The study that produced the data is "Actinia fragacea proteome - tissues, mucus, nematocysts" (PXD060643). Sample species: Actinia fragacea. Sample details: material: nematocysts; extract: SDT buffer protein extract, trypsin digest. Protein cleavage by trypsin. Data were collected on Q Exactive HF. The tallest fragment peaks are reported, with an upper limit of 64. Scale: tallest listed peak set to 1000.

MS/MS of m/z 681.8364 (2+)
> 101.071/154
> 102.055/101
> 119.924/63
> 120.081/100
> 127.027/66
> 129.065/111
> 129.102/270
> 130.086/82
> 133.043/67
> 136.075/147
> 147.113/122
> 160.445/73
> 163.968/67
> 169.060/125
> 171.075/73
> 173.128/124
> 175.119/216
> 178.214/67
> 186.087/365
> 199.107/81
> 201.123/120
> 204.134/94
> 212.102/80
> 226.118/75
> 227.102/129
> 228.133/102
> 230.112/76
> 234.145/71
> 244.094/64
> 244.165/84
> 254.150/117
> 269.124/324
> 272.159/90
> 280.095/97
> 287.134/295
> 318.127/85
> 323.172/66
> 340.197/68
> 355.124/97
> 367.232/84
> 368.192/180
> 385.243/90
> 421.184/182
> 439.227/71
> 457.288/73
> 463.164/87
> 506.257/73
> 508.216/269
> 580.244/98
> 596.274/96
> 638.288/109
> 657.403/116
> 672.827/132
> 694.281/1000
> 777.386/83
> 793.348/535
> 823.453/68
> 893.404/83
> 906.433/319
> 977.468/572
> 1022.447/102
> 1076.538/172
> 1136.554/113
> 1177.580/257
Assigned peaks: 694.281 y7 | 977.468 y10 | 793.348 y8 | 186.087 b2 | 269.124 b3-H2O | 906.433 y9 | 287.134 b3 | 129.102 y1-H2O | 508.216 y5 | 1177.580 y12 | 421.184 y4 | 368.192 b4-H2O | 1076.538 y11 | 101.071 imm. Q | 672.827 p-H2O^2 | 169.060 b2-NH3 | 173.128 TV-CO internal | 147.113 y1 | 201.123 TV internal | 254.150 TVA-H2O internal | 102.055 imm. E | 204.134 y2 | 272.159 TVA internal | 385.243 TVAL internal | 130.086 y1-NH3 | 212.102 QT-H2O internal | 230.112 QT internal | 439.227 b5-H2O | 133.043 imm. C(cam)
Rank 1: GQTVALVGESGC(+57.02)GK (99%)
Mods: carbamidomethylation on C12
Chemical formula: C55H95N17O21S
Calculated monoisotopic mass: 1361.6609 Da
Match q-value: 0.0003
From protein: ATP-dependent translocase ABCB1-like (LOC116301227, A0A6P8IH00)
Measured neutral mass: 1361.658 Da
Order not fixed by the main ion series: G1-Q2, G8-E9, G11-C12